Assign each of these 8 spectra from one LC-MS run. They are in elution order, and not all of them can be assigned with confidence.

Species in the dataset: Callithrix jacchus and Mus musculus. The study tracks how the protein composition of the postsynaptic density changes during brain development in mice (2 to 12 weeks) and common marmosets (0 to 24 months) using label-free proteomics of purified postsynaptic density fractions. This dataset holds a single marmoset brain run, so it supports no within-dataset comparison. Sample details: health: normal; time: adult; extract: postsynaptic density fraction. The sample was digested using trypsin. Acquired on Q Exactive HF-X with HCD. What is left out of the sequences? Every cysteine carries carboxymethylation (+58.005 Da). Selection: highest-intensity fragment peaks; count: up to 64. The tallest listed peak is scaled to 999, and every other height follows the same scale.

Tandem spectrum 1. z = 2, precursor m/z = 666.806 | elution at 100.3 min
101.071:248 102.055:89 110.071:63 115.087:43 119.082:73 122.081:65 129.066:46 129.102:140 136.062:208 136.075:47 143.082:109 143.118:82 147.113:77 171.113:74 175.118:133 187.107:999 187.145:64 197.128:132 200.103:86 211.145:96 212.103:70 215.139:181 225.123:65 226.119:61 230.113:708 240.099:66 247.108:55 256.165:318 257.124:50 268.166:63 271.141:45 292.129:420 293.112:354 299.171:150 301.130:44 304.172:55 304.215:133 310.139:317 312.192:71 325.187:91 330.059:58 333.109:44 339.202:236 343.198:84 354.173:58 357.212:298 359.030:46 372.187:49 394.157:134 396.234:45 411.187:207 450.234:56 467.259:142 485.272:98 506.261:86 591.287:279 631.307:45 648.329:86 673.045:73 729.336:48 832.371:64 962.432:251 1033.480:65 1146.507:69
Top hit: KIDDGEAMSAQPA (long shot)
Labelled peaks:
187.107 y2
357.212 b3
101.071 imm Q
339.202 b3-H2O
102.055 imm E
1146.507 b11
729.336 b7

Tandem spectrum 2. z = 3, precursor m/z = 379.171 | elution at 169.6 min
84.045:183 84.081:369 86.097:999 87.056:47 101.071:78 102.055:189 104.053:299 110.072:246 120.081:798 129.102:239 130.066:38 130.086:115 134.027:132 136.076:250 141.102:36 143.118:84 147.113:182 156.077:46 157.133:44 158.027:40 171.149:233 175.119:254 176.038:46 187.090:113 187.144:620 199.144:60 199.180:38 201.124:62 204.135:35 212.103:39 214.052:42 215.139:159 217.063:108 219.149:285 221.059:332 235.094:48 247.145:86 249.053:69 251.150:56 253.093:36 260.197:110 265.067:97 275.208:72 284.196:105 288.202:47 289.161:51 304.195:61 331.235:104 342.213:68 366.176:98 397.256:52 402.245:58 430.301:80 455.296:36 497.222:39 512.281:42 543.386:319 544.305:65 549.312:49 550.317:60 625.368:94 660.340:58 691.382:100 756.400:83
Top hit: SCMMLDHLK (near certain)
Labelled peaks:
86.097 imm L/I
84.081 imm K-NH3
221.059 a2
104.053 imm M
110.072 imm H
129.102 y1-H2O
147.113 y1
130.086 y1-NH3
260.197 y2
366.176 int. LDH
625.368 y5
756.400 y6
249.053 b2
397.256 y3
512.281 y4

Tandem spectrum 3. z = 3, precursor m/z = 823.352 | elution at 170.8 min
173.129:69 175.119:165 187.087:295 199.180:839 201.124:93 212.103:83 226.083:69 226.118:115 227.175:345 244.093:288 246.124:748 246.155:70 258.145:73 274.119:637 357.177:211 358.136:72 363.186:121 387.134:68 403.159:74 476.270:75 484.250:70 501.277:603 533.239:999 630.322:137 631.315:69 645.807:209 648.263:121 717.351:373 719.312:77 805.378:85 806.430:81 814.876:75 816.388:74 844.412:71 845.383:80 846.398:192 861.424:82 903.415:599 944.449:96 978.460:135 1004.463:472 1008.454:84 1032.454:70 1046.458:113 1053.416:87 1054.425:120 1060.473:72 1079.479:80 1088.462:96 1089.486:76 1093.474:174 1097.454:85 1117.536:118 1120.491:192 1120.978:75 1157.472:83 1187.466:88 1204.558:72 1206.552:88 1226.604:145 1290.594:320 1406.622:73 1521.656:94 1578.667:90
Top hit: SWEDNQQGDEALDTTKDPCQK picked at isotope +2 (very likely) / SWEDN[Deamidated]QQGDEALDTTKDPCQK picked at isotope +1 (long shot)
The 1 Da shift has two readings: isotope or deamidation.
Labelled peaks, assuming the first:
533.239 y4
246.124 a2
274.119 b2
1093.474 y9
978.460 y8
648.263 y5
1088.462 y19-NH3++
1521.656 y13
1578.667 y14
1206.552 y10
845.383 y15-NH3++
403.159 b3
1406.622 y12
258.145 y2-NH3
358.136 int. DNQ
1032.454 y18++
387.134 int. PCQ

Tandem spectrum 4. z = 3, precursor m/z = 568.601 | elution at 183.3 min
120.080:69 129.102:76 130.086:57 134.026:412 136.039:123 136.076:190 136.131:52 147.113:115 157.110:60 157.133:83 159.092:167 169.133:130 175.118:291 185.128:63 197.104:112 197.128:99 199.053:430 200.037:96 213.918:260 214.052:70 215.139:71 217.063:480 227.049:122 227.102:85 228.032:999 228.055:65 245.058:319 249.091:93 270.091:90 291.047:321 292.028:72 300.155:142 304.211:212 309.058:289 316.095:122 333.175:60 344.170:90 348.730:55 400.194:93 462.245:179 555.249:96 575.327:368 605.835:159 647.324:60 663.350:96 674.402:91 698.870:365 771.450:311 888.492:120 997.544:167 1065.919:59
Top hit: CM[Oxidation]ANGRPEPVITWR (very likely)
Labelled peaks:
134.026 a1
575.327 y4
291.047 b2-H2O
245.058 b2-CH4SO
771.450 y6
175.118 y1
309.058 b2
462.245 y3
159.092 imm W
997.544 y8
605.835 y10++
316.095 b3-CH4SO
674.402 y5
344.170 y2-NH3
157.110 y1-H2O

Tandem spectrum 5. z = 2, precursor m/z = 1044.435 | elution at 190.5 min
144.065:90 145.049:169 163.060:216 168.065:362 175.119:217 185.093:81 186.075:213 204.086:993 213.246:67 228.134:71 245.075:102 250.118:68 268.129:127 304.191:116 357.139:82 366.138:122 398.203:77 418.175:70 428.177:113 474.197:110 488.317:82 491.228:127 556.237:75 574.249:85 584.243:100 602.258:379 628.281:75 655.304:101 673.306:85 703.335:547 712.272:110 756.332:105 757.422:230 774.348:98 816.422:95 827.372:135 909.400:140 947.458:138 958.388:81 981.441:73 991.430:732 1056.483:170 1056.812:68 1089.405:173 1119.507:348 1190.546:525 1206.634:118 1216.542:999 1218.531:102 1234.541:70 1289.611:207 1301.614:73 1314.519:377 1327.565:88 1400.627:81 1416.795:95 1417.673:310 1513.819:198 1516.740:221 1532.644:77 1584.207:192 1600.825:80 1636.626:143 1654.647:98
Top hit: TAPSTGMQPQPS[Phospho]LCSSAMR (likely) / TAPSTGMQPQPSLCS[Phospho]SAMR (long shot) / TAPSTGMQPQPSLCSS[Phospho]AMR (long shot)
The site of the modification is ambiguous.
Labelled peaks, assuming the first:
1216.542 y11-H3PO4
991.430 y9-H3PO4
602.258 int. PSTGMQ
1314.519 y11
175.119 y1
1089.405 y9
909.400 y17-H3PO4++
712.272 y6
474.197 int. PSTGM
756.332 b8-H2O
774.348 b8
958.388 y17++
1532.644 y14-H3PO4
628.281 b7-H2O
981.441 b10-H2O
418.175 int. TGMQ

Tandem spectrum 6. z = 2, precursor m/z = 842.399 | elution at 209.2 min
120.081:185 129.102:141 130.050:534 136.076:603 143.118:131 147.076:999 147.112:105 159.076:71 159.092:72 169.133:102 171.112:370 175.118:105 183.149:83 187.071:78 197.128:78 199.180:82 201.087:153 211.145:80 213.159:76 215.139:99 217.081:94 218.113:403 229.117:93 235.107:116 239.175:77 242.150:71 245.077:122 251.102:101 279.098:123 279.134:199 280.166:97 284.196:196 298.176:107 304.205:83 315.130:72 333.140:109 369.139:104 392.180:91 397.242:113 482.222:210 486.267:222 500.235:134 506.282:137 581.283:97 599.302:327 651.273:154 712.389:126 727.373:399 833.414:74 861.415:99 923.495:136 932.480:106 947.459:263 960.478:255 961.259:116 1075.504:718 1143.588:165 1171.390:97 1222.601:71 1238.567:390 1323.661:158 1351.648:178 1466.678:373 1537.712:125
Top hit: DESYRPIVDYIDAQ (near certain)
Labelled peaks:
147.076 y1
1075.504 b9
136.076 imm Y
130.050 y1-NH3
218.113 y2
1238.567 b10
1466.678 b12
960.478 b8
1351.648 b11
1323.661 a11
651.273 b5
201.087 y2-NH3
1537.712 b13
279.098 int. DY
245.077 b2
333.140 y3
932.480 a8
251.102 int. SY
861.415 b7
217.081 a2
229.117 int. ID
392.180 int. DYI
183.149 int. PI-CO
211.145 int. PI
187.071 int. DA
213.159 int. IV
833.414 a7
315.130 y3-H2O
159.076 int. DA-CO

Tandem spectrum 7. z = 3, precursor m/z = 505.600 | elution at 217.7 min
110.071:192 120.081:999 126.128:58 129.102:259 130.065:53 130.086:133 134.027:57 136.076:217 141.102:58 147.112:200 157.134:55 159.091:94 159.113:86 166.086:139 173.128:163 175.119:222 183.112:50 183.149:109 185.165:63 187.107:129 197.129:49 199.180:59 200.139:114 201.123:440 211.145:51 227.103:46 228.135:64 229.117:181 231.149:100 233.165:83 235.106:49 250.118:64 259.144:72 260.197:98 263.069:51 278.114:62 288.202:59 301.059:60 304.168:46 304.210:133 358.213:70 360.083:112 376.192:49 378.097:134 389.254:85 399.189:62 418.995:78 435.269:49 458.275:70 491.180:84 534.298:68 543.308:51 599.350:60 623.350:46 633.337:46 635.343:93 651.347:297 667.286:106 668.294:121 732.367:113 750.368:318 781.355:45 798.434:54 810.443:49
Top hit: KFIDFIDTCLIK picked at isotope +1 (very likely)
Labelled peaks:
120.081 imm F
750.368 y6
651.347 b5
129.102 y1-H2O
147.112 y1
378.097 int. DTC
130.086 y1-NH3
732.367 y6-H2O
360.083 int. DTC-H2O
260.197 y2
635.343 y5
389.254 b3
491.180 int. IDTC
259.144 b2-NH3
534.298 y4
633.337 b5-H2O
623.350 a5

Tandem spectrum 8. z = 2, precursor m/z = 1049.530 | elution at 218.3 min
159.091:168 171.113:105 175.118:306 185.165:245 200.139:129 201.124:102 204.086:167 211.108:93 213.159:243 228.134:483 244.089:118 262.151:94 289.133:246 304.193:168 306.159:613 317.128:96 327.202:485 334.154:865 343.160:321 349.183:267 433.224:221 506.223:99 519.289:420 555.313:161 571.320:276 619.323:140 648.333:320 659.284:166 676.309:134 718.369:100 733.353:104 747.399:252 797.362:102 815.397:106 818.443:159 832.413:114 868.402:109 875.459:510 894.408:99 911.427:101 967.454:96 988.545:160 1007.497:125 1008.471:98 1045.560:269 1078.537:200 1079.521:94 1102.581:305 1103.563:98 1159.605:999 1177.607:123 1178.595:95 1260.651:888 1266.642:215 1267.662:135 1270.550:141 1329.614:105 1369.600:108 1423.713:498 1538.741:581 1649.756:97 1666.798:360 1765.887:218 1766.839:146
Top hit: VLNLDYNPLGDHVAGM[Oxidation]LAVA (very likely)
Labelled peaks:
327.202 b3
648.333 y7
747.399 y8
185.165 a2
213.159 b2
1266.642 y13
555.313 b5
832.413 b7
815.397 b7-NH3
171.113 y2-H2O
911.427 b17-NH3++
718.369 b6